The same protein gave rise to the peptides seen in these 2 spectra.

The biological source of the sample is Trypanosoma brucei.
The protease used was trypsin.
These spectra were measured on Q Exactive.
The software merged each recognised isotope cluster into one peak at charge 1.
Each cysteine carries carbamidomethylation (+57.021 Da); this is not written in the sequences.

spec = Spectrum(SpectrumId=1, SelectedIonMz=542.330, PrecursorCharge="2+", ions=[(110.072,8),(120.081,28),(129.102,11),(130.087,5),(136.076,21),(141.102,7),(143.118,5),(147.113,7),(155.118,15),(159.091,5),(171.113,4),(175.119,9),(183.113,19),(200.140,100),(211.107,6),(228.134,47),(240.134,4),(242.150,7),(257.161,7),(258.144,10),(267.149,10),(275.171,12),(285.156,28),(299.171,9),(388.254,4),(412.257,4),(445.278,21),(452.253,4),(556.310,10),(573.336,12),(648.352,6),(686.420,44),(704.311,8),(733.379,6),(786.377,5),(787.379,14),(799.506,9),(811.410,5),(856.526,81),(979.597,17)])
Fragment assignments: y1-H2O+ at 129.102, y1-NH3+ at 130.087, int. LG-CO at 143.118, y1+ at 147.113, int. LG at 171.113, a2+ at 200.140, b2-NH3+ at 211.107, b2+ at 228.134, int. LQ at 242.150, a3+ at 257.161, y2-NH3+ at 258.144, y2+ at 275.171, b3+ at 285.156, int. LQG at 299.171, y3+ at 388.254, int. GILQ at 412.257, y4+ at 445.278, y5-NH3+ at 556.310, y5+ at 573.336, y6+ at 686.420, y7+ at 799.506, y8+ at 856.526
Possible sequences:
1) NLGILQGIQK, 99%

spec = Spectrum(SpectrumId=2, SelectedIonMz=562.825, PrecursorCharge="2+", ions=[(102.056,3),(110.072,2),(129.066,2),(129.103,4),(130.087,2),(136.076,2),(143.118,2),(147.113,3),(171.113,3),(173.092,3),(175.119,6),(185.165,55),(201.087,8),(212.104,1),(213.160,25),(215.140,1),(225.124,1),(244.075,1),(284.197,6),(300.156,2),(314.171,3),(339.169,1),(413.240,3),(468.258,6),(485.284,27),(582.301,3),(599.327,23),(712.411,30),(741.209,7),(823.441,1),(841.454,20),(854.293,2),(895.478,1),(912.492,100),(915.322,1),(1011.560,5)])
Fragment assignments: imm(E) at 102.056, int. VA-CO at 143.118, int. VA at 171.113, int. AE-CO at 173.092, y1+ at 175.119, a2+ at 185.165, int. AE at 201.087, int. NP at 212.104, b2+ at 213.160, b3+ at 284.197, int. VAE at 300.156, int. AEL at 314.171, b4+ at 413.240, y4-NH3+ at 468.258, y4+ at 485.284, y5-NH3+ at 582.301, y5+ at 599.327, y6+ at 712.411, y7-H2O+ at 823.441, y7+ at 841.454, y8+ at 912.492, y9+ at 1011.560
Possible sequences:
1) LVAELNPNVR, 99%

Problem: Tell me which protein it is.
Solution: Ubiquitin-like 1-activating enzyme E1A (Tb09.211.3610, Q38DE8).

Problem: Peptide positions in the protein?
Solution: LVAELNPNVR (153-162), NLGILQGIQK (775-784).

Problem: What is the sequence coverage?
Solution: Coverage 2% (20/1214 residues).